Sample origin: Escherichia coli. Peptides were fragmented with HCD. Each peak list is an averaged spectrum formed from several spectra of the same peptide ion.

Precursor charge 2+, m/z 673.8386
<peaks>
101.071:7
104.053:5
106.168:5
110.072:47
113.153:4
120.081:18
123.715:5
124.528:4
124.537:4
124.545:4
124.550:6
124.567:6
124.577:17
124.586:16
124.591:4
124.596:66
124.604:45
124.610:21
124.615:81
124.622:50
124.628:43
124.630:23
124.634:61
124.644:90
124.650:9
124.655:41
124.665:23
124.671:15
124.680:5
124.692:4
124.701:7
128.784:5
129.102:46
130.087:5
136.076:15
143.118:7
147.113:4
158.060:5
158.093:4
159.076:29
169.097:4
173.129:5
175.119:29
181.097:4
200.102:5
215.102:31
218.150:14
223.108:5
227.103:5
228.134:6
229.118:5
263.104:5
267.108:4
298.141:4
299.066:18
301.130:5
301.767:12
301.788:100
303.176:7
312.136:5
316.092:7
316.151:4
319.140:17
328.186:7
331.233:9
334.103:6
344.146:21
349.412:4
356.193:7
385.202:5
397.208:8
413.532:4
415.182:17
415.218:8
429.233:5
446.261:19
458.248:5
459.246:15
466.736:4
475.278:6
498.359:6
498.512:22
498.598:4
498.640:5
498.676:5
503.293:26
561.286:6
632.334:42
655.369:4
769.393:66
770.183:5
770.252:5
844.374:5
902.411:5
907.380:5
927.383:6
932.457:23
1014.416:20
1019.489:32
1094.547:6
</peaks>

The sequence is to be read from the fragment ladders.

The uncharged mass of the precursor at m/z 673.8386 (2+) is 1345.663 Da.

Reading the y ions from the C-terminus, with water plus a proton (19.018) as the start:
y1 175.119: +156.101 = R
y2 303.176: +128.057 = Q
y4 503.293: +200.117 = a gap (could be L/I + S, or T + V, in either order)
y5 632.334: +129.041 = E
y6 769.393: +137.059 = H
y7 932.457: +163.064 = Y
y8 1019.489: +87.032 = S
Last y -> MH+ (whole peptide): 327.18 = an unread stretch

From the N-terminus, the b series, with one proton (1.007) as its origin:
b2 215.102: +214.095 = a gap (could be D + V, in either order)
b3 328.186: +113.084 = L/I
b4 415.218: +87.032 = S
b 844.374: +429.156 = an unread stretch

So far the sequence reads <214.095>LSYHE<200.117>QR, with masses in place of the unread parts. Leu and Ile weigh the same, so both are written L.

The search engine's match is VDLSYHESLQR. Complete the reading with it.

214.095 = VD (calculated 214.095)
200.117 = SL (calculated 200.116)
Calculated mass 1345.663 Da; observed 1345.663 Da.

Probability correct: 99%
Peaks accounted for: y6 (769.39); Imm-H (110.07); y5 (632.33); y8 (1019.49); b2 (215.10); y1 (175.12); y4 (503.29); y7 (932.46); Imm-Y (136.08); b4-H2O (397.21); b4 (415.22); b3 (328.19); Imm-Q (101.07); y2 (303.18); y6(2+) (385.20); b7 (844.37); DLS-H2O internal (298.14); y1-NH3 (158.09); y7(2+) (466.74); DLS internal (316.15)